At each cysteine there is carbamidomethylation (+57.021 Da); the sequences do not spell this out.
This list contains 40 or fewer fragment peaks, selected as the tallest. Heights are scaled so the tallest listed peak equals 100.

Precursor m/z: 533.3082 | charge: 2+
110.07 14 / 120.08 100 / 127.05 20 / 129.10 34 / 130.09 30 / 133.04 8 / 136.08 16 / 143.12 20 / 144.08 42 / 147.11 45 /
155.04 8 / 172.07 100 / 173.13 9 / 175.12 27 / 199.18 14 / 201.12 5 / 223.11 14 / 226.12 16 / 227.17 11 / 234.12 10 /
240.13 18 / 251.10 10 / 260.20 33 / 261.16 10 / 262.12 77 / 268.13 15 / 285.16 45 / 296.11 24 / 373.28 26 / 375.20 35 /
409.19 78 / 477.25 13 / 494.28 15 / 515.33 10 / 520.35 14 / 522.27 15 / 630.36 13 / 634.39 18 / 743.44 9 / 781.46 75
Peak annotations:
* 120.08 = immonium F
* 129.10 = y1-H2O
* 130.09 = y1-NH3
* 144.08 = a2
* 147.11 = y1
* 155.04 = b2-NH3
* 172.07 = b2
* 199.18 = internal LL-CO
* 227.17 = internal LL
* 234.12 = internal FN-CO
* 260.20 = y2
* 261.16 = internal IF
* 262.12 = internal FN
* 268.13 = b3-NH3
* 285.16 = b3
* 373.28 = y3
* 375.20 = internal IFN
* 409.19 = internal FNF
* 520.35 = y4
* 522.27 = internal IFNF
* 634.39 = y5
* 781.46 = y6
Ranked matches:
1) NGIFNFLLK	99%
PTMs: none
Cleavages seen: 7 of 8
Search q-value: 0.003
Measured neutral mass: 1064.602 Da

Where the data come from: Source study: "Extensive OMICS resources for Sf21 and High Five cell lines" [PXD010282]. Organisms in this study: Spodoptera frugiperda and Trichoplusia ni. Sample details: strain: Sf21; material: cells; extract: tryptic peptides, high pH reversed-phase prefractionated; method: MaxQuant Andromeda peak list, HCD FTMS. The sample was digested using trypsin. Fragment m/z values are singly charged equivalents where a charge could be assigned, and as recorded otherwise.